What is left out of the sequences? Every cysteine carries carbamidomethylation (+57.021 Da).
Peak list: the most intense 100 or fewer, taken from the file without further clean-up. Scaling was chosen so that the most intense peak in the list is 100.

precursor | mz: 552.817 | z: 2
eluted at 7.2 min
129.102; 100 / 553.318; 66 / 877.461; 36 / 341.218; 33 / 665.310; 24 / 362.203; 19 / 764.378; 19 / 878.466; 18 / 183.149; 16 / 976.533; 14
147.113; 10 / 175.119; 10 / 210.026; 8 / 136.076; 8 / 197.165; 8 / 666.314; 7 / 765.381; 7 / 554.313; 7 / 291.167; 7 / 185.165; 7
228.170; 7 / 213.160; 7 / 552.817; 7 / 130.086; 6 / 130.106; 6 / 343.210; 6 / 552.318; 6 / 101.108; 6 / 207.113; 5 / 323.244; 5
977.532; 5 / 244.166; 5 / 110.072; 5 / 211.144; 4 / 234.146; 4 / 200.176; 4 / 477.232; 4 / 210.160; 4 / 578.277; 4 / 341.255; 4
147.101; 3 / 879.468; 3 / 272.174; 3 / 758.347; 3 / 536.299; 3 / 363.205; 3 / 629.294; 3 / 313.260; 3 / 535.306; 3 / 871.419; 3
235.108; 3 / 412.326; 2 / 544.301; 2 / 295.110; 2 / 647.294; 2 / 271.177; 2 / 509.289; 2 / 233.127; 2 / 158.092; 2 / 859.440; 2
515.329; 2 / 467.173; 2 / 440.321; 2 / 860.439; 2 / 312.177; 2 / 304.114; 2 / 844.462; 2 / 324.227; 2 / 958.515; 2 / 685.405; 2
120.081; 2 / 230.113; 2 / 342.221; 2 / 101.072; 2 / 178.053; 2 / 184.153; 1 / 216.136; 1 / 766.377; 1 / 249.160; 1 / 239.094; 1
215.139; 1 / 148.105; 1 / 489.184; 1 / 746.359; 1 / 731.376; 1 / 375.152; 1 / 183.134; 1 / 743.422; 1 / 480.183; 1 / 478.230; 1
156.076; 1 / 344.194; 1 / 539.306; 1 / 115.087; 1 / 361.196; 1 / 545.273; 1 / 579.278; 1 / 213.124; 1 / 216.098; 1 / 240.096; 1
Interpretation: KVLVSTDAGSK
Reliability: almost certain, 99%
Modified residues: none
Molecular formula: C47H85N13O17
Cleavages seen: 10 of 10
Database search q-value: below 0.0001
Source protein: Uncharacterized protein (CHLRE_04g217914v5, A0A2K3DTF4)
Protein's organism: Chlamydomonas reinhardtii
Measured neutral mass: 1103.619 Da
Residues the ladder does not order: none
Peak assignments:
129.102  y1-H2O
877.461  y9
665.310  y7
362.203  y4
764.378  y8
878.466  y9 13C
976.533  y10
147.113  y1
666.314  y7 13C
765.381  y8 13C
291.167  y3
185.165  int(VL-CO)
228.170  b2
213.160  int(VL)
552.817  parent²⁺
130.086  y1-NH3
130.106  y1-H2O 13C
101.108  a1
323.244  b3-H2O
977.532  y10 13C
211.144  b2-NH3
234.146  y2
200.176  a2
477.232  y5
210.160  b2-H2O
578.277  y6
341.255  b3
879.468  y9 13C2
363.205  y4 13C
313.260  a3
412.326  a4
544.301  parent-NH3²⁺
647.294  y7-H2O
440.321  b4
304.114  int(STD)
324.227  b3-NH3
958.515  b10
230.113  y5-H2O²⁺
216.136  y2-H2O
746.359  y8-H2O
375.152  int(STDA)
743.422  b7
344.194  y4-H2O
579.278  y6 13C
216.098  int(AGS)

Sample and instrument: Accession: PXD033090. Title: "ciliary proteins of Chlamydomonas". Organism(s): Chlamydomonas reinhardtii. Recorded for this sample: strain: 21gr (CC-1690, mt+); genotype: wild type; material: cilia. The digest was prepared with trypsin. Acquisition details: instrument Q Exactive HF, fragmentation HCD.